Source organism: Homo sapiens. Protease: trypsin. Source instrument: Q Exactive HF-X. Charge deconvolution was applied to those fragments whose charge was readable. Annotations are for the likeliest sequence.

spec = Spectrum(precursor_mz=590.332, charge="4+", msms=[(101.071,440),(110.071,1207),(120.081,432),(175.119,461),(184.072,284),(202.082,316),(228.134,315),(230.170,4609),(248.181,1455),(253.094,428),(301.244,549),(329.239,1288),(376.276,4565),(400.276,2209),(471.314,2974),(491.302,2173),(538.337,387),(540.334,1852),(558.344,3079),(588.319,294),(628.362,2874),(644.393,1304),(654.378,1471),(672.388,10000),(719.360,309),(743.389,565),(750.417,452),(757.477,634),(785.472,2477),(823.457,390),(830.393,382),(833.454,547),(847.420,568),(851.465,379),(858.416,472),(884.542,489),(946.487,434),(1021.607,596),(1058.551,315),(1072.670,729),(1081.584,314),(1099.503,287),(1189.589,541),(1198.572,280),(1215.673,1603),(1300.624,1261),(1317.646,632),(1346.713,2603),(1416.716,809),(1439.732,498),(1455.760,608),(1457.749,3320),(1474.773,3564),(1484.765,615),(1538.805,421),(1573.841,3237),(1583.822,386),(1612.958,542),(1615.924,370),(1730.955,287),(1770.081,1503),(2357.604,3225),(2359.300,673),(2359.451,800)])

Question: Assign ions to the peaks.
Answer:
  376.276 y1
  491.302 y2
  628.362 y3
  743.389 y4
  858.416 y5
  1215.673 y6
  1346.713 y7
  1474.773 y8
  1573.841 y9
  329.239 b1
  400.276 b2
  471.314 b3
  558.344 b4
  672.388 b5
  785.472 b6
  884.542 b7
  1615.924 b11
  1730.955 b12
  1457.749 y8-NH3
  540.334 b4-H2O
  654.378 b5-H2O
  301.244 a1
  644.393 a5
  757.477 a6
  184.072 int. SN-H2O
  202.082 int. SN
  228.134 int. NI
  253.094 int. DH
  588.319 int. K[TMT6plex]DD
  719.360 int. MK[TMT6plex]DD
  101.071 imm. Q
  110.071 imm. H
  230.170 intact tag

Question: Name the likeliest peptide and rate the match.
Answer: [TMT6plex]-VAASNIVQMK[TMT6plex]DDHDK[TMT6plex]
Estimated confidence: 0.99

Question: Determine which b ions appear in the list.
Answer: b1, b2, b3, b4, b5, b6, b7, b11 and b12.

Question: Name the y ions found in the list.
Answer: y1, y2, y3, y4, y5, y6, y7, y8 and y9.

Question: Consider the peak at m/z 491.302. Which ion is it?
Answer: That's y2 at m/z 491.302, in other words the last 2 residues (DK), charge 1+.